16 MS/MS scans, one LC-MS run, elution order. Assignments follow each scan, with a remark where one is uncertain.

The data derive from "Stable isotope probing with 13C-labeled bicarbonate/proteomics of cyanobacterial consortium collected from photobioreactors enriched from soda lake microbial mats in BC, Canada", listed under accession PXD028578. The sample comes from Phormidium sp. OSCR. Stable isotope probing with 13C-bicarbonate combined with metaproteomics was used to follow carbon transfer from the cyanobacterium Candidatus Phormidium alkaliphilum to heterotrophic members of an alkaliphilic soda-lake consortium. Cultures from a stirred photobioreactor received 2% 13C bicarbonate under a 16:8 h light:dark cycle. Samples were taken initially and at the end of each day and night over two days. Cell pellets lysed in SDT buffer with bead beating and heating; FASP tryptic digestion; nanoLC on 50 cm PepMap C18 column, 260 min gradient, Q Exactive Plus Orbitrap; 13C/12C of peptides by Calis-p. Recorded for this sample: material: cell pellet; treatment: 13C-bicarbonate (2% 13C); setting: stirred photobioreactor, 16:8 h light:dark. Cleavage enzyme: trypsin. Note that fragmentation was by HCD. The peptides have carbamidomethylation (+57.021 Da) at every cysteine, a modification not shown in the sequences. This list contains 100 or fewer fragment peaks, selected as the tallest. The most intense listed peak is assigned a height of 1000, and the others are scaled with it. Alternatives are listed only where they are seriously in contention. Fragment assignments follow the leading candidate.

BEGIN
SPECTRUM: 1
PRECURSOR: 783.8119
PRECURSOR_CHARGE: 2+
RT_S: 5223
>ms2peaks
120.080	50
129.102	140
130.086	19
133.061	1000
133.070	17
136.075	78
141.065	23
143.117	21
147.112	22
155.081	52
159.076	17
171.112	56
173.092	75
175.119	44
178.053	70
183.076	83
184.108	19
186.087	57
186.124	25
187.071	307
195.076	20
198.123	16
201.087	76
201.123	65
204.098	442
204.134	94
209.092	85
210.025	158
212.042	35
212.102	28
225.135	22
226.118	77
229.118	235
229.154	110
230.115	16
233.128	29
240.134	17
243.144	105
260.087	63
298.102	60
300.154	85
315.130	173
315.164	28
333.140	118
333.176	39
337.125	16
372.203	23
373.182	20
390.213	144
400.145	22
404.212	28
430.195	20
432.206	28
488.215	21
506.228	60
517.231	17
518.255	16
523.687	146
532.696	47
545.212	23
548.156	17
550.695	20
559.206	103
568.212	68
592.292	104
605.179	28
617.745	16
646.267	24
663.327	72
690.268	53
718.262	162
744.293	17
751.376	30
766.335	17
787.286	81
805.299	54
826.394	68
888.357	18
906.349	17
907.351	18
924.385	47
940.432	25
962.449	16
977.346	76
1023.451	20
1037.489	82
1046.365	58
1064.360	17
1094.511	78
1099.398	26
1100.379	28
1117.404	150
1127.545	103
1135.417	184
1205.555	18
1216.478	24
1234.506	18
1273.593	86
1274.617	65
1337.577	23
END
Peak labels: none
Sequences that fit: no confident match

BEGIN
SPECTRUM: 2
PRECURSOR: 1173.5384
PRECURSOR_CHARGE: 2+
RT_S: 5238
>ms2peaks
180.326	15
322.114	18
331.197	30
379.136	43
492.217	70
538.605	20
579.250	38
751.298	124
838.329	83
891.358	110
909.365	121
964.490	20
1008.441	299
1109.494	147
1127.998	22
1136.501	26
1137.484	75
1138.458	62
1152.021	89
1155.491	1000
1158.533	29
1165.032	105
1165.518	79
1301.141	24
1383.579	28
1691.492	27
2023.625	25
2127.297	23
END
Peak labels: none
Sequences that fit: no reliable match

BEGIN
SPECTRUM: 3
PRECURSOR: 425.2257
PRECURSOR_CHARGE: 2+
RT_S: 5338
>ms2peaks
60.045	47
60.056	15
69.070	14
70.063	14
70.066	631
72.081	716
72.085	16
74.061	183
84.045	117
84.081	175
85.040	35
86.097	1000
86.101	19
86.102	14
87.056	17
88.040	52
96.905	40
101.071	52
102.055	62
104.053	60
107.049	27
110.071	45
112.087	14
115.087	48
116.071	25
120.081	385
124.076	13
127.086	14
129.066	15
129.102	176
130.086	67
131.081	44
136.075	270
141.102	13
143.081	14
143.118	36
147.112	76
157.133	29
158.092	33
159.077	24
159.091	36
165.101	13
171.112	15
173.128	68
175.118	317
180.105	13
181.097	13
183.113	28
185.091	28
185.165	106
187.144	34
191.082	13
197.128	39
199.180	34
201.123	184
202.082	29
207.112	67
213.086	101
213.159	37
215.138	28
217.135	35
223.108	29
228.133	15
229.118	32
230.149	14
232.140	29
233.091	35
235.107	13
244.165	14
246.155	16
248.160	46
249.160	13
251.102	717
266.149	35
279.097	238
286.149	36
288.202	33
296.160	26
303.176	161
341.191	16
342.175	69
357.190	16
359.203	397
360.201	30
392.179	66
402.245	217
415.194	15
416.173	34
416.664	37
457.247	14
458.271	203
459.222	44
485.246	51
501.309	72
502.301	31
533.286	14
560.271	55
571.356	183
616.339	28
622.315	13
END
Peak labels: 175.118 (y1), 359.203 (y3), 458.271 (y4), 571.356 (y5), 279.097 (b2), 392.179 (b3), 158.092 (y1-NH3), 341.191 (y3-H2O), 342.175 (y3-NH3), 88.040 (a1), 251.102 (a2), 185.091 (internal PS), 185.165 (internal LV-CO), 197.128 (internal VP), 213.159 (internal LV), 60.045 (imm S), 70.066 (imm P), 72.081 (imm V), 86.097 (imm L/I), 112.087 (imm R-NH3), 136.075 (imm Y)
Sequences that fit:
  DYLVPSR | 35%
  anything else | 65%

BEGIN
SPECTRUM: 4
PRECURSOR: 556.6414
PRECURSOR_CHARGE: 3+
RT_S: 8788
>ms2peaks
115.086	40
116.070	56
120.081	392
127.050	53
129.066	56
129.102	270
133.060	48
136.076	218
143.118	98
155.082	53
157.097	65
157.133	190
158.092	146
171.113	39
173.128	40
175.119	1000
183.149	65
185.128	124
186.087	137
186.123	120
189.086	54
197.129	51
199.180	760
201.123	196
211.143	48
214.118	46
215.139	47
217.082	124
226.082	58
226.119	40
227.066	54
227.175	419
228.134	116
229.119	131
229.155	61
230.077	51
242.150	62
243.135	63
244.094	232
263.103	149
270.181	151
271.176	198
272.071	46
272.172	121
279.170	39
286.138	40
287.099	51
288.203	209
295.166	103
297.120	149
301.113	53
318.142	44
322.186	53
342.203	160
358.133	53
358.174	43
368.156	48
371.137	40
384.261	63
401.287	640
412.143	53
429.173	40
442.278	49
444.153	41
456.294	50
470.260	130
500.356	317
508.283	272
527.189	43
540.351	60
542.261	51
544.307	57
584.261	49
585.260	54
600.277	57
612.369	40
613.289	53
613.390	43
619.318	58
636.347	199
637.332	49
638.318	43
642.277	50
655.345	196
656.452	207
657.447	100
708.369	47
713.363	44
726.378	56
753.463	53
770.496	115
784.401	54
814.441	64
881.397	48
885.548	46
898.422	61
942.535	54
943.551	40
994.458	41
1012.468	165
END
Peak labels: none
Sequences that fit: no reliable match

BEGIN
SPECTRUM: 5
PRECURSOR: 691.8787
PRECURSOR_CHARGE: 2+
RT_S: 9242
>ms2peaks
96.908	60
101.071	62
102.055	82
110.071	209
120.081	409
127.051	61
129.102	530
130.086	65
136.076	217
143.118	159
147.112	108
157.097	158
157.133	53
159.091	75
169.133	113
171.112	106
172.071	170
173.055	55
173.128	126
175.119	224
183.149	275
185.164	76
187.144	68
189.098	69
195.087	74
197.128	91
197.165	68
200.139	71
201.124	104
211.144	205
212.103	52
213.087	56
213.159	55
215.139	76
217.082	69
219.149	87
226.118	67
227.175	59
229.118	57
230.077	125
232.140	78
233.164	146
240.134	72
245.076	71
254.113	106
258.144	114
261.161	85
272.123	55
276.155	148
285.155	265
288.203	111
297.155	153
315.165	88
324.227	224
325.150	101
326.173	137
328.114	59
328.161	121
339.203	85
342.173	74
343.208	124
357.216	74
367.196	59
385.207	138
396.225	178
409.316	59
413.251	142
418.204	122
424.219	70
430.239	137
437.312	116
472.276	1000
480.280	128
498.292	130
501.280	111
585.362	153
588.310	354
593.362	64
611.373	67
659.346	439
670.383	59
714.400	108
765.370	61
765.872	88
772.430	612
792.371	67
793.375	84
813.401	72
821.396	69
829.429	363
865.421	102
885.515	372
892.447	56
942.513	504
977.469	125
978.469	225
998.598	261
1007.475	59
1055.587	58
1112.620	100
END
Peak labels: none
Sequences that fit: no peptide assigned
Several fragments fit a peptide of similar m/z: SSPILILASASPAR, 2+, precursor 691.90. Ions: 175.119 (y1), 272.123 (b3), 343.208 (y3), 385.207 (b4), 430.239 (y4), 498.292 (b5), 501.280 (y5), 588.310 (y6), 611.373 (b6), 659.346 (y7), 772.430 (y8), 885.515 (y9), 998.598 (y10)

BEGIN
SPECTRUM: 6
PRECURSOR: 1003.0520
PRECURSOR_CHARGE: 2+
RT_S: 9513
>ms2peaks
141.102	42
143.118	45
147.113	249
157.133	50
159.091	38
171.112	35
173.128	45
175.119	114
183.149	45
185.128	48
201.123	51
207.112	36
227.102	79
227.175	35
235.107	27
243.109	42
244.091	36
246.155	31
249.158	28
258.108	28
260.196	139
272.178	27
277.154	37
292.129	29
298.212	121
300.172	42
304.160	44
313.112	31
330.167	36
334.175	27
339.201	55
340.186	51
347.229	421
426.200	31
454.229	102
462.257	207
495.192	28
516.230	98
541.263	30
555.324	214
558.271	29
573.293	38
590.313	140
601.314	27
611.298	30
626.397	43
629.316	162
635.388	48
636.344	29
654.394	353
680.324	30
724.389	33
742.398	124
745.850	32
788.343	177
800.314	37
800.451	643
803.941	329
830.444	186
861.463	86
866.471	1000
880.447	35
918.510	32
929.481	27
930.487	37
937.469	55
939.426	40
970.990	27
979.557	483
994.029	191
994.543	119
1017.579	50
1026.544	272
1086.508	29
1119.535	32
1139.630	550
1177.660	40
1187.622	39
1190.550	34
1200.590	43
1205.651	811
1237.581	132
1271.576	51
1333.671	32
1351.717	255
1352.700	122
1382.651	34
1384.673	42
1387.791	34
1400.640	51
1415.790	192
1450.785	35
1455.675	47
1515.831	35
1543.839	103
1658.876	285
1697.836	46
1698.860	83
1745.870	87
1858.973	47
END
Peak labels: none
Sequences that fit: unknown

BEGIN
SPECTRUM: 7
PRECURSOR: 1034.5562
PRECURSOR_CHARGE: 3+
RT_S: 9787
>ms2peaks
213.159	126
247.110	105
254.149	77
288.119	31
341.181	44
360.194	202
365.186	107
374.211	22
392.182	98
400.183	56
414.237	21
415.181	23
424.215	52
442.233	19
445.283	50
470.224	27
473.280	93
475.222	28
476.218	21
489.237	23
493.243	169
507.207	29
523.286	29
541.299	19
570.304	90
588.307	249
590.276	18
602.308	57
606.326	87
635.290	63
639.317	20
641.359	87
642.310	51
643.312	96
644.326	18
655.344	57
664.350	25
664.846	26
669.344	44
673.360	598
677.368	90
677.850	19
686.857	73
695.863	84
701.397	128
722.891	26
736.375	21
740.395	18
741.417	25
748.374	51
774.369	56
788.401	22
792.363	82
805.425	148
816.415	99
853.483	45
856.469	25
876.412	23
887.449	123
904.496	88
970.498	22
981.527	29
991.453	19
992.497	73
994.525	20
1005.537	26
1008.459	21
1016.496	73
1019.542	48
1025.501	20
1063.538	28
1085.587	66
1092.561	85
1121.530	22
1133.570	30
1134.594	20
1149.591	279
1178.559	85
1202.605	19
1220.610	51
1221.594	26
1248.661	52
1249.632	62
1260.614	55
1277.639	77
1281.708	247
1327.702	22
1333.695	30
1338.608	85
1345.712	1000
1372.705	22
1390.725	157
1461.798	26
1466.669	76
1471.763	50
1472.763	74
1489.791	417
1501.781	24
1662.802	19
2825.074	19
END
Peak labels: none
Sequences that fit: unidentified

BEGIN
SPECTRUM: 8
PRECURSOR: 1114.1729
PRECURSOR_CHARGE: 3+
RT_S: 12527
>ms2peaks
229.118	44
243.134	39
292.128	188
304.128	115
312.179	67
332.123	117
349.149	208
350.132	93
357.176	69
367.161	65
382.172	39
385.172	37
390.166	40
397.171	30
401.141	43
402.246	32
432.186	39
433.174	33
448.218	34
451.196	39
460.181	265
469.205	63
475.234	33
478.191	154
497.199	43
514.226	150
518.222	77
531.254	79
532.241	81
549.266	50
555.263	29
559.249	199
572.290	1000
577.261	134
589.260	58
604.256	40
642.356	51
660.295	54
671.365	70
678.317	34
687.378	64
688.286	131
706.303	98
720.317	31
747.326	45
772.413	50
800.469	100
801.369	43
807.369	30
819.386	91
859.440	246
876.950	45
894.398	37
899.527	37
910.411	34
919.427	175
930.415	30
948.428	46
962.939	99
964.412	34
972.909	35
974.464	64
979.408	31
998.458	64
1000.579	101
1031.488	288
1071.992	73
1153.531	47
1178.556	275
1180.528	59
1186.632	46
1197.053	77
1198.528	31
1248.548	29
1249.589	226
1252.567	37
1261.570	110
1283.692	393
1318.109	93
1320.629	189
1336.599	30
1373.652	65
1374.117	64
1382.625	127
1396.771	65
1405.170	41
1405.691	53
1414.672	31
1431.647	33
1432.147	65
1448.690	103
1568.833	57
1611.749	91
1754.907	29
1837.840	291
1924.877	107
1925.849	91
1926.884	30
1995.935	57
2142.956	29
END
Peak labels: none
Sequences that fit: unknown

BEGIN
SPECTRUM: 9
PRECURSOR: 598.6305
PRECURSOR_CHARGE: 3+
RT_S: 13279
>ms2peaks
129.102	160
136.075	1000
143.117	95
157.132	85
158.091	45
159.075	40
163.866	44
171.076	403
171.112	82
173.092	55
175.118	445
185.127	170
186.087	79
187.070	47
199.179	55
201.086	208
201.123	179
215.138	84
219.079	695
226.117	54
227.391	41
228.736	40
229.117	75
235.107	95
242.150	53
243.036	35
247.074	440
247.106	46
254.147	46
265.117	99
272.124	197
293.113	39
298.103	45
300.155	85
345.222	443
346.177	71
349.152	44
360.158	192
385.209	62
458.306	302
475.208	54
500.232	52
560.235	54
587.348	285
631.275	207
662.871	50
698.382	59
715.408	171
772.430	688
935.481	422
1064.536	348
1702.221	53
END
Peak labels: 175.118 (y1), 345.222 (y3), 458.306 (y4), 587.348 (y5), 715.408 (y6), 772.430 (y7), 935.481 (y8), 1064.536 (y9), 247.074 (b2), 360.158 (b3), 560.235 (b5), 631.275 (b6), 158.091 (y1-NH3), 698.382 (y6-NH3), 219.079 (a2), 143.117 (internal AV-CO), 157.132 (internal LA-CO), 171.112 (internal AV), 173.092 (internal AE-CO), 185.127 (internal LA), 186.087 (internal GQ), 201.086 (internal AE), 201.123 (internal VE-CO), 229.117 (internal VE), 265.117 (internal EY-CO), 272.124 (internal AEA), 293.113 (internal EY), 300.155 (internal EAV), 385.209 (internal LAEA), 136.075 (imm Y)
Sequences that fit:
  DMLAEAVEYGQELGLR | 99%

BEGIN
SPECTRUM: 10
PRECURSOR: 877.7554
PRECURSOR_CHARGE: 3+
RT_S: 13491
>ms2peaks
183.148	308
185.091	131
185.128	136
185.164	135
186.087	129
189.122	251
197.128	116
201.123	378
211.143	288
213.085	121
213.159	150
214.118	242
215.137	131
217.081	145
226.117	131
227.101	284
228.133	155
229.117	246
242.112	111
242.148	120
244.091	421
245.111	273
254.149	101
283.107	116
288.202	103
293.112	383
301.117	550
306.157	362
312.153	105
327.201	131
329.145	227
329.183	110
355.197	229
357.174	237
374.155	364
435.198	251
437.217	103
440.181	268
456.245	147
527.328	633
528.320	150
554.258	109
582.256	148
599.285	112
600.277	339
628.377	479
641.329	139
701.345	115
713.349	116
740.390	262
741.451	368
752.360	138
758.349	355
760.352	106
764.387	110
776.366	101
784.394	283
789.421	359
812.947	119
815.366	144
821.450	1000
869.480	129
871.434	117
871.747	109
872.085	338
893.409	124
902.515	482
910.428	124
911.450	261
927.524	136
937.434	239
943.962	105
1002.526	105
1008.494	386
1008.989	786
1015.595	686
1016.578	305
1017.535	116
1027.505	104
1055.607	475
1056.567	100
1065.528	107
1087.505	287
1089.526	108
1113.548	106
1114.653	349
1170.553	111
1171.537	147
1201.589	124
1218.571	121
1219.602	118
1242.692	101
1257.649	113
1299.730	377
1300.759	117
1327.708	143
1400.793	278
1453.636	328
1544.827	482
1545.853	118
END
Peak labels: none
Sequences that fit: unknown

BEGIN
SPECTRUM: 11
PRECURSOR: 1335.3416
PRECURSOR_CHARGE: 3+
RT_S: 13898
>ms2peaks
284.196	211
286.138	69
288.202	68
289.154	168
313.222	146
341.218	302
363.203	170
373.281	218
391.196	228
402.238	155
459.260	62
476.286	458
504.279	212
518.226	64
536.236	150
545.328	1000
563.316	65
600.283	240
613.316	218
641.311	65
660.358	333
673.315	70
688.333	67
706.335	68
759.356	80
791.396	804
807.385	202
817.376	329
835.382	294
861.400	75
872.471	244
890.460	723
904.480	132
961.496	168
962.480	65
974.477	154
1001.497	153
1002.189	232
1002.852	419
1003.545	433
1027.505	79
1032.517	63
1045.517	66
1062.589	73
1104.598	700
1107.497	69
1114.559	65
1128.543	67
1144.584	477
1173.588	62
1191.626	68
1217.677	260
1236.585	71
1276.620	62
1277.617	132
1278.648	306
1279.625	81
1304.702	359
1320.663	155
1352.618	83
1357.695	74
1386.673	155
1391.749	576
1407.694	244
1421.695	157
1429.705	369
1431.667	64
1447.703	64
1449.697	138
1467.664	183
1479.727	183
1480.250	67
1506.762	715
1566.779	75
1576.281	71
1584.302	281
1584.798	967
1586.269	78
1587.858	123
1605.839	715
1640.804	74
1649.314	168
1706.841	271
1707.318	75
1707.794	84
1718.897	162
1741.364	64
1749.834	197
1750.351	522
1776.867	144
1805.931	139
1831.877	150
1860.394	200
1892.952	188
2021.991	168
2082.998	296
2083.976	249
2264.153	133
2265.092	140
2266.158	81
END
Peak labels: none
Sequences that fit: no peptide assigned

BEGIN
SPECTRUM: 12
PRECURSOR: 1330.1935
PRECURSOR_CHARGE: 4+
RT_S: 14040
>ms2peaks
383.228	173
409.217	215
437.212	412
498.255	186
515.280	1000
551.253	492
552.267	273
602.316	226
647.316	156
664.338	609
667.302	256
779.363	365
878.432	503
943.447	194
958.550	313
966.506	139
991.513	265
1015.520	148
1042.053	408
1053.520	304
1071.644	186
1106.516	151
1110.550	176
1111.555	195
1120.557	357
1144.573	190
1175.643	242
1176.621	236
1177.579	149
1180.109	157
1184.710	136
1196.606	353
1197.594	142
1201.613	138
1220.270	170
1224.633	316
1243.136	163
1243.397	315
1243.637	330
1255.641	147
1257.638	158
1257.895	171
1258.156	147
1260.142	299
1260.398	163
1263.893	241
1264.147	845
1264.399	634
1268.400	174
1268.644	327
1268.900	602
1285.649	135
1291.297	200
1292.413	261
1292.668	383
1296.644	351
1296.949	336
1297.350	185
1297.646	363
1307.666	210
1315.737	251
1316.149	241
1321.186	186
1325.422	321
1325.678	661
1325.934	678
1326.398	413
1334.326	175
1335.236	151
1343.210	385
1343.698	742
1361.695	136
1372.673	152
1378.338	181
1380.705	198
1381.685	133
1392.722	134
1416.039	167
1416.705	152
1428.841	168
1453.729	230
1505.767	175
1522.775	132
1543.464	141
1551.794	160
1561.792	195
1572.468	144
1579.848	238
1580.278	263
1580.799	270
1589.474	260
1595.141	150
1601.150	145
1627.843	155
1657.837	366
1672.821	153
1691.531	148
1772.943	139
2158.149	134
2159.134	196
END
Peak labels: none
Sequences that fit: no confident match

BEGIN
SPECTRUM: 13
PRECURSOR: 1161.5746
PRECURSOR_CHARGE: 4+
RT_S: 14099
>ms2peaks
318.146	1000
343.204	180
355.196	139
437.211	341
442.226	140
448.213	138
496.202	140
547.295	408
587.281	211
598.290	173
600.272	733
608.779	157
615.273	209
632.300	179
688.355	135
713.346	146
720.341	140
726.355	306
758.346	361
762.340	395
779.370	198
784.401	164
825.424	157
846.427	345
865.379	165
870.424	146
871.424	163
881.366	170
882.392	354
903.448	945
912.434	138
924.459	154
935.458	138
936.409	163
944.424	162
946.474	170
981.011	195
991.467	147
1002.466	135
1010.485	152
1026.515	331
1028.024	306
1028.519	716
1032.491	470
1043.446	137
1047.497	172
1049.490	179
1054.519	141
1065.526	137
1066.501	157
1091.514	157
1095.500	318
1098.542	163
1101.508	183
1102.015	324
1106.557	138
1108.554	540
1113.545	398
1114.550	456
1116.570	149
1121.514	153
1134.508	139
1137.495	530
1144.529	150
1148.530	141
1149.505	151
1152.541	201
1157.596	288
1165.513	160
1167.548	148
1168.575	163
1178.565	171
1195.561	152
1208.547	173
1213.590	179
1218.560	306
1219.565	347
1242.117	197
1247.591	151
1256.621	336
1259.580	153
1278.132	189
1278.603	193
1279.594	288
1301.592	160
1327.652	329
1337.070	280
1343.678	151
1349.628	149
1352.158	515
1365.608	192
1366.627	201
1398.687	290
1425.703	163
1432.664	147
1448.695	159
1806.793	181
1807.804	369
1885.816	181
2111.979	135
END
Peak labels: none
Sequences that fit: no peptide assigned

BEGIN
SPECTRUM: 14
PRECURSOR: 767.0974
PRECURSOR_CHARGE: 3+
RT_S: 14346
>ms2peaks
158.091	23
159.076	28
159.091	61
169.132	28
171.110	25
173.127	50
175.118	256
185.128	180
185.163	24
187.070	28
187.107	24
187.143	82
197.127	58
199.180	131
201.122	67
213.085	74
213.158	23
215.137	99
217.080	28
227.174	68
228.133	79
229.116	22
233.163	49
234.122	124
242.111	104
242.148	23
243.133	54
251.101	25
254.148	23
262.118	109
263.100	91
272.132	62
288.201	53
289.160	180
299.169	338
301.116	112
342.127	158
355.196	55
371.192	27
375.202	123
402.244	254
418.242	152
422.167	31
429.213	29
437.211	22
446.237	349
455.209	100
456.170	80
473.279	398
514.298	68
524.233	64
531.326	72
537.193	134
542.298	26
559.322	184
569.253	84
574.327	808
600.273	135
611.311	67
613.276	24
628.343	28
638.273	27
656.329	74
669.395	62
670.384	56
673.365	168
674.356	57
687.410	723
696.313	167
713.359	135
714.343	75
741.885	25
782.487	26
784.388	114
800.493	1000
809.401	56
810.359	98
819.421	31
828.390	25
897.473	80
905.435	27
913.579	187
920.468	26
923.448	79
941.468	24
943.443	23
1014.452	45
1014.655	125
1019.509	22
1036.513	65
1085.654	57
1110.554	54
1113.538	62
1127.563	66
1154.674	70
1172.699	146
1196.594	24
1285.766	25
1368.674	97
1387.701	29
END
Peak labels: 175.118 (y1), 289.160 (y2), 402.244 (y3), 473.279 (y4), 574.327 (y5), 687.410 (y6), 800.493 (y7), 913.579 (y8), 1085.654 (y10), 1172.699 (y11), 1285.766 (y12), 185.128 (b2), 299.169 (b3), 446.237 (b4), 559.322 (b5), 673.365 (b6), 1127.563 (b10), 158.091 (y1-NH3), 272.132 (y2-NH3), 669.395 (y6-H2O), 670.384 (y6-NH3), 782.487 (y7-H2O), 1154.674 (y11-H2O), 429.213 (b4-NH3), 542.298 (b5-NH3), 656.329 (b6-NH3), 1196.594 (b11-H2O), 1368.674 (b13-H2O), 418.242 (a4), 531.326 (a5), 159.076 (internal SA), 173.127 (internal IS-CO), 187.143 (internal TI-CO), 197.127 (internal TI-H2O), 199.180 (internal II-CO), 201.122 (internal IS), 213.085 (internal PD), 215.137 (internal TI), 227.174 (internal II), 228.133 (internal LN), 234.122 (internal NF-CO), 243.133 (internal EI), 262.118 (internal NF), 342.127 (internal PDE), 375.202 (internal LNF), 455.209 (internal PDEI), 456.170 (internal NPDE), 613.276 (internal PDEISA)
Sequences that fit:
  ALNFINPDEISATIILTALNR | 99%

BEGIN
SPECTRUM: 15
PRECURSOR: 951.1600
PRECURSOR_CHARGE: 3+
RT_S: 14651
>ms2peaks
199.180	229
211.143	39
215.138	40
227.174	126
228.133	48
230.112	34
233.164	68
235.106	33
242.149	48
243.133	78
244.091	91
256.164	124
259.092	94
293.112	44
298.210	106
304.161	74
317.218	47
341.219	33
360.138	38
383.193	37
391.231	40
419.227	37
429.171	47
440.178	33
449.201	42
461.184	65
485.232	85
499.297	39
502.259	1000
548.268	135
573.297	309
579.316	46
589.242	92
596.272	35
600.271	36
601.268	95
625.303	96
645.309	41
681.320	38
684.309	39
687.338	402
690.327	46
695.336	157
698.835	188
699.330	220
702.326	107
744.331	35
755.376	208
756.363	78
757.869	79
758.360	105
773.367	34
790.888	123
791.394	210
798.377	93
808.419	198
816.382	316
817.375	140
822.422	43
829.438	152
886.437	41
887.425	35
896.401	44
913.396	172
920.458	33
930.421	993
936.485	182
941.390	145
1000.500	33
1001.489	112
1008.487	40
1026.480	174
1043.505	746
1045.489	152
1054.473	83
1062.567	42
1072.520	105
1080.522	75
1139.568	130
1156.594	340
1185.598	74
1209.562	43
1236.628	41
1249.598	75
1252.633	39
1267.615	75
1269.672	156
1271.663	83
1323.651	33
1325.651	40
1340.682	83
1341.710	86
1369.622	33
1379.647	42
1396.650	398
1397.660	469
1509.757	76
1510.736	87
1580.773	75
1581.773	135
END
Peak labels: none
Sequences that fit: no peptide assigned

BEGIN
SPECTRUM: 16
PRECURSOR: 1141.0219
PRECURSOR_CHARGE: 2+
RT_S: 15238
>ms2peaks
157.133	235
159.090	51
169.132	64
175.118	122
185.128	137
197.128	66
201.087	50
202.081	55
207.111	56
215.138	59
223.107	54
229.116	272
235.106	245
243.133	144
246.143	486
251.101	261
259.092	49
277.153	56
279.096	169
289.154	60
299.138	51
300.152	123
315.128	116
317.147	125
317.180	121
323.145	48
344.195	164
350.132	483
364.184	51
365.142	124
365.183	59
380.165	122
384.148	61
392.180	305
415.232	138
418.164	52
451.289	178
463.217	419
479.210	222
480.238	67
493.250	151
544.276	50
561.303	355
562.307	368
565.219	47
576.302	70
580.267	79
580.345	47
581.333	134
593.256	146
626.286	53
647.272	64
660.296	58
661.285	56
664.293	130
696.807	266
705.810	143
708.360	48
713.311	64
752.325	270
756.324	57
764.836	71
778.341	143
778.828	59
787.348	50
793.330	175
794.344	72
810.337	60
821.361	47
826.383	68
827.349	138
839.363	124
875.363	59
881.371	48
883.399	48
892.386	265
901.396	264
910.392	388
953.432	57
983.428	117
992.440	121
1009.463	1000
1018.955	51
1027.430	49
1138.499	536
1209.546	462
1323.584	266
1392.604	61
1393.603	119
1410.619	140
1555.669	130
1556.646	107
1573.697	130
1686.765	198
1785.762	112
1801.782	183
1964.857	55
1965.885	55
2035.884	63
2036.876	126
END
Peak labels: none
Sequences that fit: none found